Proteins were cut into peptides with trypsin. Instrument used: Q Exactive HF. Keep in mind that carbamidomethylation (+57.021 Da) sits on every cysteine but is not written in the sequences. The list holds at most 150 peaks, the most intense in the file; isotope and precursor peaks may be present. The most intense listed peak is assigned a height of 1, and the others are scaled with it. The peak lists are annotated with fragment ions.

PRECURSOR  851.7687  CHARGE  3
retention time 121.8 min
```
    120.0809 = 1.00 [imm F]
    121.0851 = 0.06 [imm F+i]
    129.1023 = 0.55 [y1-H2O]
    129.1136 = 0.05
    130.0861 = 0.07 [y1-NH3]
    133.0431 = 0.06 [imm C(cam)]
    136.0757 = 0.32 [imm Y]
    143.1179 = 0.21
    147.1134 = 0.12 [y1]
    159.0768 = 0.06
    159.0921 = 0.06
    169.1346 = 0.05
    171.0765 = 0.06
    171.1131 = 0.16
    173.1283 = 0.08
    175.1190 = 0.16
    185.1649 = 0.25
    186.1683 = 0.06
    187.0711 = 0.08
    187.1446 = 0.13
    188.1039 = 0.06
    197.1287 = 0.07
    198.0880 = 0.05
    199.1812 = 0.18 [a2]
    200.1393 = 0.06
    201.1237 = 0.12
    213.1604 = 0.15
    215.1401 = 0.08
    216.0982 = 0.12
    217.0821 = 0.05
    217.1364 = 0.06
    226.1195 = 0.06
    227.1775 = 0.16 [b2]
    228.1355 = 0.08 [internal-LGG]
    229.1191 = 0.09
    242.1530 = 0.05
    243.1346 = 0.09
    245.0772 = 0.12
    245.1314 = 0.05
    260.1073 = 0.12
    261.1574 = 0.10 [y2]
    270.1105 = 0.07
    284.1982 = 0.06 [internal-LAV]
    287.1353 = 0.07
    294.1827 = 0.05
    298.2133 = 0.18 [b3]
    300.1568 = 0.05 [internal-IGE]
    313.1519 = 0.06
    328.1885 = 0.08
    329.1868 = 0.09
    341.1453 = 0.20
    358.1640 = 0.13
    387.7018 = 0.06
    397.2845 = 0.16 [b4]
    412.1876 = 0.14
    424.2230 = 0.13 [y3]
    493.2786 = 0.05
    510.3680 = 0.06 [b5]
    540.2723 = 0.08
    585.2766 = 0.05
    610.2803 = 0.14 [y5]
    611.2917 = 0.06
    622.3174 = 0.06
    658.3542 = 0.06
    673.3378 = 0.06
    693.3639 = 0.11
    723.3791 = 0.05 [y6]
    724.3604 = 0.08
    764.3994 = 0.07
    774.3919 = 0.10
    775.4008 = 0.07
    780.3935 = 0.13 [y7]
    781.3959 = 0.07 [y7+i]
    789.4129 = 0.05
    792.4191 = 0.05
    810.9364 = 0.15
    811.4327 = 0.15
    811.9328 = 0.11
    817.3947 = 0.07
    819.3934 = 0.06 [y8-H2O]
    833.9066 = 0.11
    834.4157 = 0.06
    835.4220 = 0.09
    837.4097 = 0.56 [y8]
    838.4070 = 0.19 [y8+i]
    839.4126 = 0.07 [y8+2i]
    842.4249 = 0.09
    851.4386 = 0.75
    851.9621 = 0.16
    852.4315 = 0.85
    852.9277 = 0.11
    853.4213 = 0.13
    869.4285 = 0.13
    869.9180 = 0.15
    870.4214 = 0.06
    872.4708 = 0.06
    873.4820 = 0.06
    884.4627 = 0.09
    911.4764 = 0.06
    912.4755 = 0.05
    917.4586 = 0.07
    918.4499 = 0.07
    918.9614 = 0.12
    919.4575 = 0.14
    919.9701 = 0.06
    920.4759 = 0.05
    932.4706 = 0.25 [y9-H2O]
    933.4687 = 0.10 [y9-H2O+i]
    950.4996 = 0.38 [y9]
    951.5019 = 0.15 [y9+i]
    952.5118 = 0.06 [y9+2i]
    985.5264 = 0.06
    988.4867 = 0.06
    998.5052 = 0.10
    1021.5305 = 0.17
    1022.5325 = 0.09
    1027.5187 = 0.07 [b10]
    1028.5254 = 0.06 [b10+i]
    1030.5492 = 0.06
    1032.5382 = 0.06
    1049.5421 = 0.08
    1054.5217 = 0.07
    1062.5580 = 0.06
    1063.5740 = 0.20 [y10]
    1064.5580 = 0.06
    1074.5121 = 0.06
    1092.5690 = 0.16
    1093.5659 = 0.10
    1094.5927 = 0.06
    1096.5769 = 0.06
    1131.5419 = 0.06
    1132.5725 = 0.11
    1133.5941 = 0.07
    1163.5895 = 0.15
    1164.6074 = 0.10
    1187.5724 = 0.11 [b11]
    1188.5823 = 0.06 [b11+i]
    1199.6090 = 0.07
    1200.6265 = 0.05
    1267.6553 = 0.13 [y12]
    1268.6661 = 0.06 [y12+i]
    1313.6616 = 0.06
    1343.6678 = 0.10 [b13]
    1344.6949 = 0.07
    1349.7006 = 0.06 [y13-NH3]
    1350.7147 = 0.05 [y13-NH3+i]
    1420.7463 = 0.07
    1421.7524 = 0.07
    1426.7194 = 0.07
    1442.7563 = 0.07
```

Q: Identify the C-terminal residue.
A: Lysine (K)

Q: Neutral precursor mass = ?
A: By the relation M = (m/z − 1.00728) × 3, M is 2552.284 Da.

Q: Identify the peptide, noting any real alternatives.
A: {"LLAVIGDEDTCVGFLLGGIGEYNK": 0.99}

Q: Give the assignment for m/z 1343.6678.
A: m/z: 1343.6678 | Ion: b13 | Description: the first 13 residues (LLAVIGDEDTCVG), charge 1+